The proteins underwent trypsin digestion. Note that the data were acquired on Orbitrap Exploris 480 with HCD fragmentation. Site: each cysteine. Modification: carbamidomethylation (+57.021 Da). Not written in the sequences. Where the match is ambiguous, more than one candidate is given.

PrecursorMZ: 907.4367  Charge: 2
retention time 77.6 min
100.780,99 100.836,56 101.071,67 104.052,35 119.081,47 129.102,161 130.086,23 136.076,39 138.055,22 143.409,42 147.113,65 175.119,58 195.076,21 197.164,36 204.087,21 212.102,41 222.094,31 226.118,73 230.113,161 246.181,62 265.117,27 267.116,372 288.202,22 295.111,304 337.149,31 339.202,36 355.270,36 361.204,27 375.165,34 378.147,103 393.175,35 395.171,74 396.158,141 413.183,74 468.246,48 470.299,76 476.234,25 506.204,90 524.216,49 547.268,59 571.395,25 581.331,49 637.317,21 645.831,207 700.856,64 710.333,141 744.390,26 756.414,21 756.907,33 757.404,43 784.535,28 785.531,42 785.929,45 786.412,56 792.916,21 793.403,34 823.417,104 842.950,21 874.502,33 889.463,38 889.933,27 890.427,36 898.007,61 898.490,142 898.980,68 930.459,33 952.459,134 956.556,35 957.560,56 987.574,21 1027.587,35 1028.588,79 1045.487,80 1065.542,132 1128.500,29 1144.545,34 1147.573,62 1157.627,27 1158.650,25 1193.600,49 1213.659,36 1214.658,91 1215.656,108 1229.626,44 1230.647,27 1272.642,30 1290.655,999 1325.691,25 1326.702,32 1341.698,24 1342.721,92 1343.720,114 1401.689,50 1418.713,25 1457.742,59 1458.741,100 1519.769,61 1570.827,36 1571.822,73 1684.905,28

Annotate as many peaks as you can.
ion	m/z
y11+	1290.655
a2+	267.116
b2+	295.111
y11++	645.831
y1-H2O+	129.102
internal-TQ	230.113
y6+	710.333
b3+	396.158
y8+	952.459
y9+	1065.542
y7+	823.417
b3-H2O+	378.147
b4-H2O+	506.204
internal-QP	226.118
imm(Q)	101.071
y1+	147.113
y12-H2O++	700.856
y2+	246.181
y13+	1519.769
y5+	547.268
y12-NH3+	1401.689
b4+	524.216
internal-PQLEI	581.331
y10+	1193.600
internal-PQLE	468.246
internal-TQ-H2O	212.102
imm(Y)	136.076
internal-PQL	339.202
imm(M)	104.052
internal-YTQ	393.175
internal-YTQ-H2O	375.165
y11-H2O+	1272.642
y3+	361.204
internal-YT	265.117
internal-PQLEIY	744.390
y12+	1418.713
y4+	476.234
y1-NH3+	130.086
y11-NH3++	637.317

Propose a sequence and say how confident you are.
1. MYTQPQLEIYADDVK - 99%
Probable co-eluting peptide: KLLDQGEAGDNVGLLLR [z=2] - y1+ 175.119, y2+ 288.202, b3+ 355.270, b4+ 470.299, y5+ 571.395, y9+ 956.556, y10+ 1027.587, y12+ 1213.659